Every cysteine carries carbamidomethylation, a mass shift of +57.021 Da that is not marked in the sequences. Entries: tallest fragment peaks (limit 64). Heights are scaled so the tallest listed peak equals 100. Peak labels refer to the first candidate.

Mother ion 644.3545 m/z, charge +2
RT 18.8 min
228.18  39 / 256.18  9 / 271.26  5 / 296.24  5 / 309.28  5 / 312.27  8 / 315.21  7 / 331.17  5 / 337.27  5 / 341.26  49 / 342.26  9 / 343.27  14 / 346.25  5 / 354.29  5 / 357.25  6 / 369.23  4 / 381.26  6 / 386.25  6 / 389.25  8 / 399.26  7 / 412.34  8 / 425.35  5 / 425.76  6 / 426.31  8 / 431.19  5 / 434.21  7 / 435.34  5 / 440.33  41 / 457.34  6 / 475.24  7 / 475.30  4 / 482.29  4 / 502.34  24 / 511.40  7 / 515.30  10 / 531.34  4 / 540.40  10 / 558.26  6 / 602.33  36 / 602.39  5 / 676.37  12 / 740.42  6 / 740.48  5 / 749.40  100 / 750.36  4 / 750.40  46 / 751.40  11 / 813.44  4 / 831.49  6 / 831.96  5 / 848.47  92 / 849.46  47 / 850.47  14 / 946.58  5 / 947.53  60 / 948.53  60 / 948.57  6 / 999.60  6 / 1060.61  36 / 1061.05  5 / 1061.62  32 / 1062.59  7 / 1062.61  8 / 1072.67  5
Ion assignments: y3 +NPR at 386.25 | y4 +E at 515.30 | y5 +S at 602.33 | y6 +F at 749.40 | y7 +V at 848.47 | y8 +V at 947.53 | y9 +I at 1060.61 | b2 +NI at 228.18 | b3 +I at 341.26 | b4 +V at 440.33 | y3-17 at 369.23 | y7-17 at 831.49 | b9-17 at 999.60 | a4 at 412.34 | a5 at 511.40 | y6 M+1 at 750.36 | y7 M+1 at 849.46
Suggested sequence: NIIVVFSENPR - 99%
Calculated monoisotopic mass: 1286.6983 Da
Bonds covered: 7 of 10
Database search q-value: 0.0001
Taxon: Saccharomyces cerevisiae
Measured neutral mass: 1286.694 Da
Residues whose order the peaks leave open: N1-I2, N9-R11

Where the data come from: Sample species: Saccharomyces cerevisiae. Experimental condition: strain: BY4741; material: isolated vacuoles; genotype: vps35 deletion; time: stationary phase. Digestion enzyme: trypsin. The fragment scans are low resolution (about ±0.5 m/z).